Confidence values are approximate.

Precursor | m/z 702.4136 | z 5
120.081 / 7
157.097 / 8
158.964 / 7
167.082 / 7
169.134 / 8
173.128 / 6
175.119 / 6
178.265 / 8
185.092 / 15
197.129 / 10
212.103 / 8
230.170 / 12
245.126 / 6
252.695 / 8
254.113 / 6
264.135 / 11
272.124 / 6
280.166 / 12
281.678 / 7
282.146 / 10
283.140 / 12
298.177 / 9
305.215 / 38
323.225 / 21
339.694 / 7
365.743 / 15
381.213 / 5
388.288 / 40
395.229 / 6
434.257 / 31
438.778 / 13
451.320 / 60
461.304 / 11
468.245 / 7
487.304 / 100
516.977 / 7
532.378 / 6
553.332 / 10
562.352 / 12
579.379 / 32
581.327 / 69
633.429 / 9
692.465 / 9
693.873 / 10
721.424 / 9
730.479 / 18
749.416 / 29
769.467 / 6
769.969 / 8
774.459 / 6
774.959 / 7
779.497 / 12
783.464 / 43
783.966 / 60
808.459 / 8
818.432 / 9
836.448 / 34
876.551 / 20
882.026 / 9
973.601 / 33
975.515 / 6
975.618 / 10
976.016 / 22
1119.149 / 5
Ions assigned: Imm-F 120.081; internal SP-CO 157.097; internal SP-H2O 167.082; internal PV-CO 169.134; internal SP 185.092; internal PV 197.129; internal SPS-H2O 254.113; internal PPS-H2O 264.135; internal SPS 272.124; internal PSI-H2O 280.166; y2-NH3 2+ 281.678; internal PPS 282.146; internal PSI 298.177; intact tag 305.215; internal PPSL 395.229; b1 434.257; y5 2+ 438.778; y1 451.320; y6 2+ 487.304; a2 553.332; y2-NH3 562.352; y2 579.379; b2 581.327; internal SIK[TMTpro] 633.429; y3 692.465; a4 721.424; internal PSIK[TMTpro] 730.479; b4 749.416; b9-H2O 2+ 774.459; b9-H2O 2+ isotope 774.959; y4 779.497; b9 2+ 783.464; b9 2+ isotope 783.966; a5 808.459; b5-H2O 818.432; b5 836.448; y5 876.551; y6 973.601
Top candidate: [TMTpro]-EFPASPSIK[TMTpro]PVTTSLAQTAPPSLQK[TMTpro]
Assignment confidence: 90%
Competing matches: nothing close
Cleavages seen: 11 of 24 | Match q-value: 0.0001 | Taxon: Mus musculus | Precursor neutral mass: 3507.032 Da | Residues whose order the peaks leave open: P3-A4, P6-K9, P10-A19

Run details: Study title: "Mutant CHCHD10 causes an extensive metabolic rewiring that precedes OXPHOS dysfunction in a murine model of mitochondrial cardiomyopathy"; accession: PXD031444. Sample species: Mus musculus. Protein cleavage by trypsin. The fragmentation method was HCD, and the measurements were made on Orbitrap Fusion Lumos.